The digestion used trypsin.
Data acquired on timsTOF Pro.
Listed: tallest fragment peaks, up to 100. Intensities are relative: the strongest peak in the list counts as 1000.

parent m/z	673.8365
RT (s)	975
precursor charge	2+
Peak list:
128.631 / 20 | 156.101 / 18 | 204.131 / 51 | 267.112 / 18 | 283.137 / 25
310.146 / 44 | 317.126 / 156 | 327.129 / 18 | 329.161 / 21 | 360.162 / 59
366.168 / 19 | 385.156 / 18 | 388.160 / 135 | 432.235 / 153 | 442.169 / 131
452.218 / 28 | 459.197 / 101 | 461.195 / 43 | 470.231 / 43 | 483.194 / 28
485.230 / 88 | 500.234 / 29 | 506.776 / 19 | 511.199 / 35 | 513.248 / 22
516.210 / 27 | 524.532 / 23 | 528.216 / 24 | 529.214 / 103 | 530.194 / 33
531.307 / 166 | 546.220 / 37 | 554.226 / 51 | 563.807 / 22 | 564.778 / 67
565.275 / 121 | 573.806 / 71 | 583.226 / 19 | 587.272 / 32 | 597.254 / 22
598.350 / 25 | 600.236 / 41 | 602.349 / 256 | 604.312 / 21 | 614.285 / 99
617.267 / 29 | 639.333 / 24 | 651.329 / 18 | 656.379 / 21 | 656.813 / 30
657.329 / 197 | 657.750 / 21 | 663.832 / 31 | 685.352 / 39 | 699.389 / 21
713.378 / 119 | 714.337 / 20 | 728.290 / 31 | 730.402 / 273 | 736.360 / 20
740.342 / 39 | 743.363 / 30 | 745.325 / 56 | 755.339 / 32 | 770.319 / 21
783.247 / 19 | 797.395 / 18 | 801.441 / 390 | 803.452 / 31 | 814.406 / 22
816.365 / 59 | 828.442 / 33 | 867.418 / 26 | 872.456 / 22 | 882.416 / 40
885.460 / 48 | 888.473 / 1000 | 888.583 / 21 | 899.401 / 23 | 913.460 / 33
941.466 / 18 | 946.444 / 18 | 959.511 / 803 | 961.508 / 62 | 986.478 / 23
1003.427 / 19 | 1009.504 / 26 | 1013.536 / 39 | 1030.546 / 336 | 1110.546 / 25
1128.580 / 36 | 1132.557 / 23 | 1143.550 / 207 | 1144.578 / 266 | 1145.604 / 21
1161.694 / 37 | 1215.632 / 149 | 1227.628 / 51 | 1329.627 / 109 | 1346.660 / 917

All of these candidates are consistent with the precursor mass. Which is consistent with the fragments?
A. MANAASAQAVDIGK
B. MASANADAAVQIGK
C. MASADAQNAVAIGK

A, i.e. MANAASAQAVDIGK.

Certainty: high, 99%
Fragment annotation: 888.473 y9, 1346.660 p, 959.511 y10, 801.441 y8, 1030.546 y11, 730.402 y7, 1144.578 y12, 602.349 y6, 1143.550 b12, 531.307 y5, 317.126 b3, 432.235 y4, 1215.632 y13, 388.160 b4, 442.169 b5-NH3, 713.378 y7-NH3, 529.214 b6-NH3, 459.197 b5, 816.365 b9, 745.325 b8, 204.131 y2, 600.236 b7-NH3, 1013.536 y11-NH3, 546.220 b6, 728.290 b8-NH3, 617.267 b7, 528.216 b6-H2O, 506.776 y11-H2O^2